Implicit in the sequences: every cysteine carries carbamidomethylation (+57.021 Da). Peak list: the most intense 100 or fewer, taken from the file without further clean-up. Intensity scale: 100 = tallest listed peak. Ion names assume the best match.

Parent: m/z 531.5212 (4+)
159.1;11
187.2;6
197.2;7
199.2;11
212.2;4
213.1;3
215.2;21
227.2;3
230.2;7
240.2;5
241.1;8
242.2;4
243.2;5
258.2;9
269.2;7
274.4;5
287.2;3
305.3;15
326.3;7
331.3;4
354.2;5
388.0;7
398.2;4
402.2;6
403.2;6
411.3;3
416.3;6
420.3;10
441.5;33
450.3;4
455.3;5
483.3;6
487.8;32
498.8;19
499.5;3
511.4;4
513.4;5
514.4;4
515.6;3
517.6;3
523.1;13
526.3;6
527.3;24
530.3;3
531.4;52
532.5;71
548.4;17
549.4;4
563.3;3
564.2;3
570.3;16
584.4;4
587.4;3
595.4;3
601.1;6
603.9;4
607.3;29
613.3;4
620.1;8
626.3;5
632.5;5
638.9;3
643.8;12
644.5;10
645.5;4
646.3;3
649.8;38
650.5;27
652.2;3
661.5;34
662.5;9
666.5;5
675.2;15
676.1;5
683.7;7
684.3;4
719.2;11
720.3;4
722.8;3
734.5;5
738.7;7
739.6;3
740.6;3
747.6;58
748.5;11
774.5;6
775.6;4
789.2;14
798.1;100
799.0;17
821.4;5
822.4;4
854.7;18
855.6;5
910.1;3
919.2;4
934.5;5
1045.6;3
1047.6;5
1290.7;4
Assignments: y3 305.3, y4 420.3, y5 548.4, y10^2+ 603.9, y11^3+ 441.5, y12^2+ 719.2, y13^2+ 747.6, y13^3+ 498.8, y14^2+ 798.1, y15^2+ 854.7, y15^3+ 570.3, y16^2+ 919.2, b2 159.1, b4 416.3, b12^2+ 675.2, y2-H2O 230.2, y6-NH3 644.5, b3-H2O 269.2, b5-H2O 511.4, b16^3+ or y16-H2O^3+ 607.3, y6 or y11^2+ 661.5, p-H2O^4+ 527.3, y5 isotope 549.4, y6-NH3 isotope 645.5
Suggested sequence: GTQEITGDDRFELIKDGTK (prob. 99%)
PTMs: none
Calculated mass: 2122.0542 Da
Precursor mass error: +0.7 ppm
Intensity explained: 43%
Protein: Titin (TTN, Q8WZ42)
Position in protein: 12802-12820
Order not fixed by the main ion series: G1-T2, R10-E12, G17-K19

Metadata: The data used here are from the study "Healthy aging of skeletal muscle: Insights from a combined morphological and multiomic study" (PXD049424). Sample source (organism): Homo sapiens. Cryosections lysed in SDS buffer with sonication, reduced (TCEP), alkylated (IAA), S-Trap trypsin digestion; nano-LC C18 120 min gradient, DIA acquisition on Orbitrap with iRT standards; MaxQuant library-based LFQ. Protease for the digest: trypsin. Fragmentation by HCD; spectra measured on Orbitrap Fusion Lumos. Fragment m/z values are accurate only to about 0.5.